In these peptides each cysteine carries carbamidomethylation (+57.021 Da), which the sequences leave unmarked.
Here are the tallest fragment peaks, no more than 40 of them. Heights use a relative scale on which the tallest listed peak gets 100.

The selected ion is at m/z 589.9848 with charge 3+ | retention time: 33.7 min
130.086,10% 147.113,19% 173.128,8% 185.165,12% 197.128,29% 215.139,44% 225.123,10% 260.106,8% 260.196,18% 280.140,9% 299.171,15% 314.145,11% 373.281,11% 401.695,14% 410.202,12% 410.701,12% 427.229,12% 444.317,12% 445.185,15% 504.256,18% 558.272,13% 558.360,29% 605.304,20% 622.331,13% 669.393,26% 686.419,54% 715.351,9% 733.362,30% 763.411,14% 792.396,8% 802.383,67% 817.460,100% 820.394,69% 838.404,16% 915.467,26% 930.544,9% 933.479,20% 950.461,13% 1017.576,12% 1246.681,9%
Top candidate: ELAAHTQSIMQNALIK, 99%
Modified residues: none | Chemical formula: C76H130N22O24S | Calculated monoisotopic mass: 1766.9349 Da | Matched intensity: 74% | Neutral mass: 1766.933 Da
Marked peaks: y1 (147.11), y2 (260.20), y3 (373.28), y4 (444.32), y5 (558.36), y6 (686.42), y7 (817.46), y8 (930.54), y9 (1017.58), y11 (1246.68), y14 2+ (763.41), b8 (838.40), y1-NH3 (130.09), y6-NH3 (669.39), b2-H2O (225.12), b5-H2O (504.26), b6-H2O (605.30), b7-H2O (733.36), b8-H2O (820.39), b8-H2O 2+ (410.70), b9-H2O (933.48), a2 (215.14), internal-MQ (260.11), internal-AAH (280.14), internal-NAL (299.17), internal-QNA (314.15), internal-QNAL (427.23), internal-MQNA (445.19)

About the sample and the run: Protein digestion was performed with trypsin. The instrument used was Orbitrap Fusion.